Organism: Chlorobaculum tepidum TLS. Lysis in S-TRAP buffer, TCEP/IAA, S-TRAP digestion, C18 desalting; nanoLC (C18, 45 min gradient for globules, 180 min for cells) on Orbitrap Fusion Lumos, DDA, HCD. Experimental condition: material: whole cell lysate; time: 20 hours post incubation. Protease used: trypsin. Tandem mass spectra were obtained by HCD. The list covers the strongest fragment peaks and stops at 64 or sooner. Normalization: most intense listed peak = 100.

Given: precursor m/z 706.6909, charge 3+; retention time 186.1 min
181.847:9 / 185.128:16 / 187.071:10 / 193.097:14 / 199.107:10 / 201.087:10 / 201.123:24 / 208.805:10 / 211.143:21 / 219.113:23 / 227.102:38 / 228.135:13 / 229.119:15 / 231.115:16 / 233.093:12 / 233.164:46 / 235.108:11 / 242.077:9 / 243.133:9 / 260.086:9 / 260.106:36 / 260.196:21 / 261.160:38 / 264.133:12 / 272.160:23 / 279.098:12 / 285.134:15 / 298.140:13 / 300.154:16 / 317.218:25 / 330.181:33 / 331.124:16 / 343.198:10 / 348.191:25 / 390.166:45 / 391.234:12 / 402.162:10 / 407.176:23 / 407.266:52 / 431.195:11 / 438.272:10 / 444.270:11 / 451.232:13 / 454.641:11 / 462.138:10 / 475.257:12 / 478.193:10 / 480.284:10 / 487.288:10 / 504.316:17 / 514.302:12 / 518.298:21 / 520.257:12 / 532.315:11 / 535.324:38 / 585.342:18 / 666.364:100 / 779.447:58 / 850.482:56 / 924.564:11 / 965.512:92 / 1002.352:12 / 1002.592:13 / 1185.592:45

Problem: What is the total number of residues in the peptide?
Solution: Residues: 20.

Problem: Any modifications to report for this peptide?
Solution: No.

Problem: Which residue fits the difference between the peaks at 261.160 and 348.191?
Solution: The step is 87.031; serine (S) has residue mass 87.032 and matches it.

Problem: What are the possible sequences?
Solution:
1. LFSLAAGSDAGYDALMQFLK - 99%

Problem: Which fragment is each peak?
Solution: 185.128 int LA, 187.071 int DA, 201.123 int SL, 233.164 a2, 235.108 int FS, 242.077 int GSD-H2O, 260.086 int GSD, 260.106 int MQ, 260.196 y2, 261.160 b2, 272.160 int SLA, 279.098 int YD, 300.154 int DAL, 330.181 b3-H2O, 331.124 int AGSD, 343.198 int SLAA, 348.191 b3, 407.176 int MQF, 407.266 y3, 431.195 int DALM, 504.316 a5, 514.302 b5-H2O, 518.298 y4-NH3, 520.257 int LMQF, 532.315 b5, 535.324 y4, 585.342 b6-H2O, 666.364 y5, 779.447 y6, 850.482 y7, 965.512 y8, 1185.592 y10

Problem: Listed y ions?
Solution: y2, y3, y4, y5, y6, y7, y8 and y10.

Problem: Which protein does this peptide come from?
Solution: Transcription-repair-coupling factor (mfd, Q8KEN4), residues 166 to 185.

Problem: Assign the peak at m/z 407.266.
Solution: Ion y3 is the peak at m/z 407.266: the last 3 residues (FLK), charge 1+.

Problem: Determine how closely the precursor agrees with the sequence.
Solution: Theory gives m/z 706.6907; the error is then +0.3 ppm.